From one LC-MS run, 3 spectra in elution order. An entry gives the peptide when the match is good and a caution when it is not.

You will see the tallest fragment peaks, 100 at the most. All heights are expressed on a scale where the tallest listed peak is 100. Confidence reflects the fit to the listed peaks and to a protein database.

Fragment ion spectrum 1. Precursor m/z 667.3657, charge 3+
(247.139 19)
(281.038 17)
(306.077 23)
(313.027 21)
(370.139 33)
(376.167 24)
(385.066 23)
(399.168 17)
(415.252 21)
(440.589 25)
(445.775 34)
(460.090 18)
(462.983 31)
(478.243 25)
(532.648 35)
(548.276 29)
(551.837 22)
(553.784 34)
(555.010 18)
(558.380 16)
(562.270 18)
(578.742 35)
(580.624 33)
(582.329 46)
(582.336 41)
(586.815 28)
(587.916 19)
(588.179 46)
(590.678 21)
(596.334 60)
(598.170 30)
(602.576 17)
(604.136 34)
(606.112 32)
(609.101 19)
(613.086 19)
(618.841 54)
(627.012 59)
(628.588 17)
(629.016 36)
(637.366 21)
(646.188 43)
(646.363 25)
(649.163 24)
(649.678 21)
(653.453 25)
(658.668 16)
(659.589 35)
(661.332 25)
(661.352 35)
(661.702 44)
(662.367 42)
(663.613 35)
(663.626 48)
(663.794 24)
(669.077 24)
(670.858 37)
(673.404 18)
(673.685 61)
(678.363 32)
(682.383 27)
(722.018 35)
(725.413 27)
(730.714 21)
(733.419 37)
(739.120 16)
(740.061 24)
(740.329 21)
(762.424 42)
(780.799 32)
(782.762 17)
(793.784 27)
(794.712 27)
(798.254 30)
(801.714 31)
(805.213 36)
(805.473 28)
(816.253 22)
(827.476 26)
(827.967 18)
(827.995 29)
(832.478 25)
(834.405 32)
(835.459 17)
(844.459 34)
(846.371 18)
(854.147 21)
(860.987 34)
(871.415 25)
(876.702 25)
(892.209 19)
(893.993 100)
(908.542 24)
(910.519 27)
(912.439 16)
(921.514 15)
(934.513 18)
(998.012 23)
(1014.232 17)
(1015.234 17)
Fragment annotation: 762.424 -> y14^2, 548.276 -> b5, 661.352 -> b6, 832.478 -> b14^2, 860.987 -> b15^2, 934.513 -> b16^2, 835.459 -> y15-NH3^2
Top hit: DVVYALKRQGRTLYGFGG
P(correct): 50%
Next best: something unlisted (50%)
Precursor neutral mass: 1999.075 Da

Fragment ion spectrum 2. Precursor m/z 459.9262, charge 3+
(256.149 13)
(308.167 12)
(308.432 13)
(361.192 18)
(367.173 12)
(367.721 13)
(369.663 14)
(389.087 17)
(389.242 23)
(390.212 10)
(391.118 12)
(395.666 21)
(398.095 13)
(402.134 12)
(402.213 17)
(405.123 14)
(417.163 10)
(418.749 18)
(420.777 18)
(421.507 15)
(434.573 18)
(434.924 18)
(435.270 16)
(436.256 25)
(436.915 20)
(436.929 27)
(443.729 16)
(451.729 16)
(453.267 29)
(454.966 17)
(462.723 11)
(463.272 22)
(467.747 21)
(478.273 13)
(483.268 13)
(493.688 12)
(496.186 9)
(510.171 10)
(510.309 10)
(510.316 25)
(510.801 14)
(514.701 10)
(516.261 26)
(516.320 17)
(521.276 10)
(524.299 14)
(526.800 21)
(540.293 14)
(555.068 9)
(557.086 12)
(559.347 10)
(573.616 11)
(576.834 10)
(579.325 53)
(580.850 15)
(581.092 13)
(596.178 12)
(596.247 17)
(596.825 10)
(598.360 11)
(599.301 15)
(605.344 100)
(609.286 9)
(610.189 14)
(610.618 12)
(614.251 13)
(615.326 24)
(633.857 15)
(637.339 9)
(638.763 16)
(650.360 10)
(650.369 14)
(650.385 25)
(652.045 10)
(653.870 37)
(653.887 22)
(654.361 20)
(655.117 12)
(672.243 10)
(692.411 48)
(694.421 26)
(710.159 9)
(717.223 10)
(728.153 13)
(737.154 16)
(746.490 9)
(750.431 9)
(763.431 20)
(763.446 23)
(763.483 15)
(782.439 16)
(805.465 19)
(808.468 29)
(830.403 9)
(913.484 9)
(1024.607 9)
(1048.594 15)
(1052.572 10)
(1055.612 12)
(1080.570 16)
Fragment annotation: 402.213 -> y3, 516.261 -> y4, 615.326 -> y5, 308.167 -> y5^2, 605.344 -> y10^2, 653.870 -> y11^2, 650.360 -> b6, 763.446 -> b7, 540.293 -> y9-NH3^2, 596.825 -> y10-NH3^2
Top hit: APIRPDIVNFVH
P(correct): 95%
Theoretical neutral mass: 1376.7565 Da
Mass error: +0.2 ppm
Precursor neutral mass: 1376.757 Da

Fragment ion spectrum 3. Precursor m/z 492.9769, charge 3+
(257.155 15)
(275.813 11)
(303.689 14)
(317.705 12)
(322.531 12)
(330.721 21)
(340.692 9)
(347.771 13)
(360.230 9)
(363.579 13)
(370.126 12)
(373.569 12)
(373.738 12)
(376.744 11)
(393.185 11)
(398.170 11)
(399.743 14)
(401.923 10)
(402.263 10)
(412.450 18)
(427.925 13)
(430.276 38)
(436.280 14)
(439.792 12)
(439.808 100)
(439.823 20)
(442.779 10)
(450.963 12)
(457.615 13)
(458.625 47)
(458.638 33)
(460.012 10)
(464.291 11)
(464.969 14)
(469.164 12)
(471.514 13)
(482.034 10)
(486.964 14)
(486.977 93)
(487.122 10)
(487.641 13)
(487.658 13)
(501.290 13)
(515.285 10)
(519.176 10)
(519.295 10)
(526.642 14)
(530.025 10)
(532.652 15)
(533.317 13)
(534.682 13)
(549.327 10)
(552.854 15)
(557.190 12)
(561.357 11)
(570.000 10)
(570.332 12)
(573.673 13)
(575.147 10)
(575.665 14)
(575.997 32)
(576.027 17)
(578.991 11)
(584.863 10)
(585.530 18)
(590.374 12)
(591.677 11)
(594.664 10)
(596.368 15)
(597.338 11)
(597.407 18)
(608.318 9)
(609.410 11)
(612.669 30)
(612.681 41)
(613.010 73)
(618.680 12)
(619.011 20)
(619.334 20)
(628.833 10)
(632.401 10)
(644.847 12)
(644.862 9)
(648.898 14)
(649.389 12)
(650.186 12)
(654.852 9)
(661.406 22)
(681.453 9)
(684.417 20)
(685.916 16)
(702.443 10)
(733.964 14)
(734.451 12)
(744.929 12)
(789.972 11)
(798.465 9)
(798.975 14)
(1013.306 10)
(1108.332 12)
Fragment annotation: no assignments
Top hit: not identified
Precursor neutral mass: 1475.909 Da

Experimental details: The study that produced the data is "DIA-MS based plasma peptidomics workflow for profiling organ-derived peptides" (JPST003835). The sample material stems from Mus musculus. Recorded for this sample: material: liver; extract: endogenous peptide extract. Protease: none. Measured on timsTOF HT.